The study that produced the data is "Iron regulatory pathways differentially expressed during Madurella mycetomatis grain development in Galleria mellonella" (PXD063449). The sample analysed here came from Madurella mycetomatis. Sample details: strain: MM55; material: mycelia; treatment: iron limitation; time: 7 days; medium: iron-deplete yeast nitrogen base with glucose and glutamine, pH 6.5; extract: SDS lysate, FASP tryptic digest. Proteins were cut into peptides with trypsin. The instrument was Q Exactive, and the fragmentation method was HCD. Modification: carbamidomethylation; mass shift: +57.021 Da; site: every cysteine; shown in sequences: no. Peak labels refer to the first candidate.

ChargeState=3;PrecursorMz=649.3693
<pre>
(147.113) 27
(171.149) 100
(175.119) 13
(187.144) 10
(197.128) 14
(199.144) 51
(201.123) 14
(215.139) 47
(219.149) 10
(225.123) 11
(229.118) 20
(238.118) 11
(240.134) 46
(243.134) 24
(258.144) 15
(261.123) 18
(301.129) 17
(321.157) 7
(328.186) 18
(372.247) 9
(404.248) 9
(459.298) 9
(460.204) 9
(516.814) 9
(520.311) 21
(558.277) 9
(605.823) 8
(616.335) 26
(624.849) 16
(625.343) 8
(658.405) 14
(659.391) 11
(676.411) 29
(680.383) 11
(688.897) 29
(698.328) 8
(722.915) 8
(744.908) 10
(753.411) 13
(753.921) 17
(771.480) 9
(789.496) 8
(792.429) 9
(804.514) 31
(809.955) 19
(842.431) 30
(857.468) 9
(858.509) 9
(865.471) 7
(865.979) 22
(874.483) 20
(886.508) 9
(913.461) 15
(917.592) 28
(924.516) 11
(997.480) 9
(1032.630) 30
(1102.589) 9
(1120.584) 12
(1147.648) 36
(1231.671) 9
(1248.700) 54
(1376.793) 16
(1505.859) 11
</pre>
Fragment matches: 147.113 (y_1 +K) | 520.311 (y_4 +PYI) | 676.411 (y_5 +R) | 804.514 (y_6 +K) | 917.592 (y_7 +I) | 459.298 (y_7^2) | 1032.630 (y_8 +D) | 516.814 (y_8^2) | 1147.648 (y_9 +D) | 1248.700 (y_10 +T) | 624.849 (y_10^2) | 1376.793 (y_11 +K) | 688.897 (y_11^2) | 1505.859 (y_12 +E) | 753.411 (y_12^2) | 809.955 (y_13^2 +L) | 874.483 (y_14^2 +E) | 199.144 (b_2 +VV) | 328.186 (b_3 +E) | 659.391 (y_5-NH3) | 1231.671 (y_10-NH3) | 616.335 (y_10-NH3^2) | 680.383 (y_11-NH3^2) | 744.908 (y_12-NH3^2) | 865.471 (y_14-H2O^2) | 865.979 (y_14-NH3^2) | 753.921 (b_13-NH3^2) | 171.149 (a_2) | 201.123 (int VE-CO) | 215.139 (int EL-CO) | 225.123 (int EL-H2O) | 229.118 (int VE) | 240.134 (int EK-H2O) | 243.134 (int EL) | 258.144 (int EK) | 261.123 (int PY) | 460.204 (int KTDD)
Leading candidate: VVELEKTDDIKRPYIK
Conf.: high, 99%
Mods: none
Molecular formula: C88H148N22O27
Calculated monoisotopic mass: 1945.0884 Da
Error: -1.2 ppm
Cleavages seen: 12 of 15
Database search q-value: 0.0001
Protein match: 60S ribosomal protein L20 (MMYC01_200663, A0A175WJ80)
Taxon: Madurella mycetomatis